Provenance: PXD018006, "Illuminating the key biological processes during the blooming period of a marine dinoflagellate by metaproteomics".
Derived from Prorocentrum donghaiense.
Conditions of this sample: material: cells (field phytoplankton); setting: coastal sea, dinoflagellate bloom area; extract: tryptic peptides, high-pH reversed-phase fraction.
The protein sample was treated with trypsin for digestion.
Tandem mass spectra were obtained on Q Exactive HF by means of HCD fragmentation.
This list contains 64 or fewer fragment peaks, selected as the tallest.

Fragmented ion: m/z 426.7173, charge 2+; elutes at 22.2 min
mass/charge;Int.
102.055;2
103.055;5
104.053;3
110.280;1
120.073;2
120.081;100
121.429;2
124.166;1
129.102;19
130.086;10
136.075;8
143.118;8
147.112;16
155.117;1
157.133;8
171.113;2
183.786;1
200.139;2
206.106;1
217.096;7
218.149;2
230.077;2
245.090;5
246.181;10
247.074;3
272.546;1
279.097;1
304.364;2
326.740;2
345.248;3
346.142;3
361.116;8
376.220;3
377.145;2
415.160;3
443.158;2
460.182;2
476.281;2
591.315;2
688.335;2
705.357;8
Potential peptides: {"FNDMVVK": "99%"}
Share of listed intensity explained: 73%; Neutral mass: 851.420 Da; Residues whose order the peaks leave open: none
Identified fragments: y1 147.112, y2 246.181, y3 345.248, y5 591.315, y6 705.357, b3 377.145, y1-H2O 129.102, y1-NH3 130.086, y6-NH3 688.335, b2-NH3 245.090, int(ND) 230.077, int(DM) 247.074, int(DMV) 346.142, int(NDM) 361.116, int(NDMV) 460.182, imm. M 104.053, imm. F 120.081